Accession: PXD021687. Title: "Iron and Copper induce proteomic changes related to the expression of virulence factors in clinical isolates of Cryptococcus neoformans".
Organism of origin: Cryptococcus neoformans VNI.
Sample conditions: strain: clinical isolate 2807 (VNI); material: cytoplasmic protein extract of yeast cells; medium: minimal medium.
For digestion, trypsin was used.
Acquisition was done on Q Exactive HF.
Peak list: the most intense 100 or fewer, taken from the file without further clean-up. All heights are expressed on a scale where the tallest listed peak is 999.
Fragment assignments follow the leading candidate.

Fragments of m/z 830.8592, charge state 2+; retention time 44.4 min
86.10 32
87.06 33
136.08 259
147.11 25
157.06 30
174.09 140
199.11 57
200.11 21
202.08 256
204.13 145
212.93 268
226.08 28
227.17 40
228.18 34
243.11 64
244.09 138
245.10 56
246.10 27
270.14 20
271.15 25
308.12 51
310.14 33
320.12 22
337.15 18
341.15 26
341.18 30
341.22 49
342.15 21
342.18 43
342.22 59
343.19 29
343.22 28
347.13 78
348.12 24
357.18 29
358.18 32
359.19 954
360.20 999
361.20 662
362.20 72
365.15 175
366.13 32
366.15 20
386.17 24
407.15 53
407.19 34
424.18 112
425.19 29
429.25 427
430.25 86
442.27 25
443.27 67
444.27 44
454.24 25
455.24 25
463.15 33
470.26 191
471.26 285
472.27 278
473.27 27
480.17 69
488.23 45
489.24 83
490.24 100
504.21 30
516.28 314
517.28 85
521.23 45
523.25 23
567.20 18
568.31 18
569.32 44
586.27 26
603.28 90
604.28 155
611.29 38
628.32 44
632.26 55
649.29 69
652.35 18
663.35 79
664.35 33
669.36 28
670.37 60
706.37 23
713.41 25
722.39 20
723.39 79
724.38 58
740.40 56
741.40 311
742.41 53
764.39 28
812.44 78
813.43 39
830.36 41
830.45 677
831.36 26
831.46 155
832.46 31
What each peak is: y4 = 429.25 | y5 = 516.28 | immonium Y = 136.08 | b2 = 202.08 | b3 = 365.15 | y2 = 204.13 | a2 = 174.09 | y4 M+1 = 430.25 | y5 M+1 = 517.28 | y6 = 663.35 | b3-H2O = 347.13 | b4 = 480.17 | b4-NH3 = 463.15 | a1 = 87.06 | y6 M+1 = 664.35 | SYD internal = 366.13 | y7 = 764.39 | y1 = 147.11 | b3-NH3 = 348.12 | b3 M+1 = 366.15 | b5 = 567.20 | a3 = 337.15
Leading candidate: NSYDSDNTTFSPQGK
Reliability: 99%
Mods: none; Monoisotopic mass: 1659.7013 Da; Intensity explained: 23%; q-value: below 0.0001